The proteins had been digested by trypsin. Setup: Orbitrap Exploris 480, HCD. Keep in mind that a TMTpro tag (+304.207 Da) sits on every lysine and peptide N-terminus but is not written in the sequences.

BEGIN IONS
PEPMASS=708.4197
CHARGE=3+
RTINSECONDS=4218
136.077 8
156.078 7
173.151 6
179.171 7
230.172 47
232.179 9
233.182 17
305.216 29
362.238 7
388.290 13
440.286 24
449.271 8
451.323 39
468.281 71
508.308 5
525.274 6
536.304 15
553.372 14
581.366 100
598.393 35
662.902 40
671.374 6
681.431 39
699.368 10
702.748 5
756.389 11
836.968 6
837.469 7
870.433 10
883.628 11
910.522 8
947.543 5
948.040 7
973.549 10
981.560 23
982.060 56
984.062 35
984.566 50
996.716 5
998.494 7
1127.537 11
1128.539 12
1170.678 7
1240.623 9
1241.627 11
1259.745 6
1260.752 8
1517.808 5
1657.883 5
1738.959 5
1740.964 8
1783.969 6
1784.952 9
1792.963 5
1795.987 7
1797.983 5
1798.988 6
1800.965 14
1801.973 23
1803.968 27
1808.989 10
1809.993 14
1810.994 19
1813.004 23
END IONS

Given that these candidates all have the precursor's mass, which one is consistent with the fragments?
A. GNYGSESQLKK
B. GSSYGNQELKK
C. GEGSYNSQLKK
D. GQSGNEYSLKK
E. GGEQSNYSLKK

B, namely GSSYGNQELKK.

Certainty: 99%
Identified fragments:
| m/z | ion |
|---|---|
| 451.323 | y1 +K |
| 883.628 | y2 +K |
| 996.716 | y3 +L |
| 362.238 | b1 +G |
| 449.271 | b2 +S |
| 536.304 | b3 +S |
| 699.368 | b4 +Y |
| 756.389 | b5 +G |
| 870.433 | b6 +N |
| 998.494 | b7 +Q |
| 1127.537 | b8 +E |
| 1240.623 | b9 +L |
| 836.968 | b10++ +K |
| 508.308 | a3 |
| 671.374 | a4 |
| 702.748 | precursor-NH3+++ |
| 136.077 | immonium Y |
| 305.216 | intact tag |
| 837.469 | b10++ isotope |
| 1128.539 | b8 isotope |
| 1241.627 | b9 isotope |